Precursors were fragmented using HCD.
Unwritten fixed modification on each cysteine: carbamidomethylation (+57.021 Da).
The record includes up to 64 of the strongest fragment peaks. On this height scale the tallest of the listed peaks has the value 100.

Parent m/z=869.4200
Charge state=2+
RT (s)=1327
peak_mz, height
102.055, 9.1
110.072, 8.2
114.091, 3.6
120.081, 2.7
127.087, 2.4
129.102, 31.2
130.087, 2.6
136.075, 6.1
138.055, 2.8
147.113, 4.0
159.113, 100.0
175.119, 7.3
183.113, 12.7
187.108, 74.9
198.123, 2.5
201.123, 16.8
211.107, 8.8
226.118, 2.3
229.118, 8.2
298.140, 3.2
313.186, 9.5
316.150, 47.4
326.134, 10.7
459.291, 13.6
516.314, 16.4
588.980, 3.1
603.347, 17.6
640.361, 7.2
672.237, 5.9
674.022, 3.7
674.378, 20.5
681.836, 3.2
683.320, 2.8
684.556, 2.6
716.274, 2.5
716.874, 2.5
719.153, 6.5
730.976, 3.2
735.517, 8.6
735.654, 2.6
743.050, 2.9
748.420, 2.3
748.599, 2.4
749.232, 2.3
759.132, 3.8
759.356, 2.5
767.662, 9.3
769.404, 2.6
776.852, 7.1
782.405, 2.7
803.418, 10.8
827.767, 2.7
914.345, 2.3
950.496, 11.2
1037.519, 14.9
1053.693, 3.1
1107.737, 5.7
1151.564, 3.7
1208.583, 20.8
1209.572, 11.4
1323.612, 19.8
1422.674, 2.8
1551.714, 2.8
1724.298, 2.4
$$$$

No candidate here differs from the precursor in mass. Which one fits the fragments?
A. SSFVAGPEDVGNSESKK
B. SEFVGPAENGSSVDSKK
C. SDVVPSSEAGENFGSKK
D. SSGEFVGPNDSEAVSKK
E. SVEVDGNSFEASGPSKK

SVEVDGNSFEASGPSKK, choice E. Series b and y, matched ions: 1 for A, 1 for B, 1 for C, 2 for D and 15 for E.

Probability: 0.99
Interpreted peaks:
  147.11 y1
  459.29 y4
  516.31 y5
  603.35 y6
  674.38 y7
  803.42 y8
  950.50 y9
  1037.52 y10
  1151.56 y11
  1208.58 y12
  1323.61 y13
  1422.67 y14
  1551.71 y15
  187.11 b2
  316.15 b3
  129.10 y1-H2O
  130.09 y1-NH3
  298.14 b3-H2O
  159.11 a2
  201.12 int(VE-CO)
  211.11 int(VE-H2O)
  229.12 int(VE)
  313.19 int(PSK)
  102.06 imm. E
  120.08 imm. F